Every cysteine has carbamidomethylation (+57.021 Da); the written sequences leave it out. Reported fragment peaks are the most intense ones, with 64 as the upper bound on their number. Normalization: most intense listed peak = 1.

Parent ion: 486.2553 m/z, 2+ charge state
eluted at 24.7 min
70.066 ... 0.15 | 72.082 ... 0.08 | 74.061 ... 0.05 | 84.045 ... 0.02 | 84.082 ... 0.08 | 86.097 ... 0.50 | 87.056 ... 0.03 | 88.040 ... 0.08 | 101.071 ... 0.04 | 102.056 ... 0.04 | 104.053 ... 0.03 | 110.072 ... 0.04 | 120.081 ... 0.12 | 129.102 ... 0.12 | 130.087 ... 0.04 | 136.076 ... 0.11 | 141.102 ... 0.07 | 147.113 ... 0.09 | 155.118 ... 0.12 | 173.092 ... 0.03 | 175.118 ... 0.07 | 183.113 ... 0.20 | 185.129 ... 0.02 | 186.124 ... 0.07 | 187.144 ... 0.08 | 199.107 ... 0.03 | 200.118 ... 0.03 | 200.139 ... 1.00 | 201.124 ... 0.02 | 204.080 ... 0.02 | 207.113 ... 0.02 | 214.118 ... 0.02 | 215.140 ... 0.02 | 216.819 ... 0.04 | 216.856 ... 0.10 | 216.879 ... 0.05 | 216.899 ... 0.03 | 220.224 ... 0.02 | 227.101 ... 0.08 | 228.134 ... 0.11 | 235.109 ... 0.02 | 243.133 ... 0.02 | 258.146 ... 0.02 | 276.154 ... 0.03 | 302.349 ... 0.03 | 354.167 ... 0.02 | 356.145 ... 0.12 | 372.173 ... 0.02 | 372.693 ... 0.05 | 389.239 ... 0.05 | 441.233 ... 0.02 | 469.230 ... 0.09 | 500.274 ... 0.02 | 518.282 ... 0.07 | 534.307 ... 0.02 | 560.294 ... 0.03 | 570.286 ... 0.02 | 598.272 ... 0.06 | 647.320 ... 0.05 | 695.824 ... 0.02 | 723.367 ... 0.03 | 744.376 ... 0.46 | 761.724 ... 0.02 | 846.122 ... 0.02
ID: NLPEELEK (prob. 0.70) / NLPEEIEK (prob. 0.30)
Mass alone cannot separate the I and L versions.
Measured neutral mass: 970.496 Da
Ions assigned (top candidate): y1 = 147.11; y2 = 276.15; y3 = 389.24; y4 = 518.28; y5 = 647.32; y6 = 744.38; y6²⁺ = 372.69; b2 = 228.13; y1-H2O = 129.10; y1-NH3 = 130.09; y2-H2O = 258.15; y4-H2O = 500.27; a1 = 87.06; a2 = 200.14; internal-PE-CO = 199.11; internal-EL-CO = 215.14; internal-PE = 227.10; internal-EL = 243.13; internal-PEE = 356.15; internal-LPEE = 469.23; internal-PEELE = 598.27; immonium P = 70.07; immonium E-H2O = 84.05; immonium K-NH3 = 84.08; immonium L/I = 86.10; immonium E = 102.06

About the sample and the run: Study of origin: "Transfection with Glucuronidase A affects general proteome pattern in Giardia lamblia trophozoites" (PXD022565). The sample was obtained from Giardia duodenalis assemblage B. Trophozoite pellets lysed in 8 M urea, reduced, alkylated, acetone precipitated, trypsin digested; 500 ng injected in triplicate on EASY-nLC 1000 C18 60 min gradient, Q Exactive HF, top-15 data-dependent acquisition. Proteins were cut into peptides with trypsin. Spectra were recorded on Q Exactive HF using HCD fragmentation.